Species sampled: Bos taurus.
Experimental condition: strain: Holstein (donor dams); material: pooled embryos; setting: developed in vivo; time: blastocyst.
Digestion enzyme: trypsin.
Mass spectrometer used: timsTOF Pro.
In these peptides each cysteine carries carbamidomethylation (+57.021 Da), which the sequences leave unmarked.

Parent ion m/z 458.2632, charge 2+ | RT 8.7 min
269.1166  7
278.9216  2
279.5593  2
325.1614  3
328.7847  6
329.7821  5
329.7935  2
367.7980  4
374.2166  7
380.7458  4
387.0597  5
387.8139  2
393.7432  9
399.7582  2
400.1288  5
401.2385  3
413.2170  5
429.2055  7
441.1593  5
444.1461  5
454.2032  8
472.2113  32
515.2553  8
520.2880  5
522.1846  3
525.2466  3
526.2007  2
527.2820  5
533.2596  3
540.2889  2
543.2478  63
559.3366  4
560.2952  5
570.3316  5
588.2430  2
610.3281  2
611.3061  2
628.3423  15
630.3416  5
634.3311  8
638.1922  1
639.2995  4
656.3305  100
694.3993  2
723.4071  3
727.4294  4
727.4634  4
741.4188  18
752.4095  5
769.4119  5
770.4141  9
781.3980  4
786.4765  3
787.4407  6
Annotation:
- y7++, 393.7432
- b4-H2O, 454.2032
- b4, 472.2113
- a5, 515.2553
- b5, 543.2478
- y5, 559.3366
- b6-NH3, 639.2995
- b6, 656.3305
- a7, 741.4188
- b7, 769.4119
- y7, 786.4765
ID: ERADAIIK, high
PTMs: none; Calculated mass: 914.5185 Da; Cleavages seen: 6 of 7; Source protein: Transketolase-like protein 1 (TKTL1, Q2NL26); Position in protein: 239-246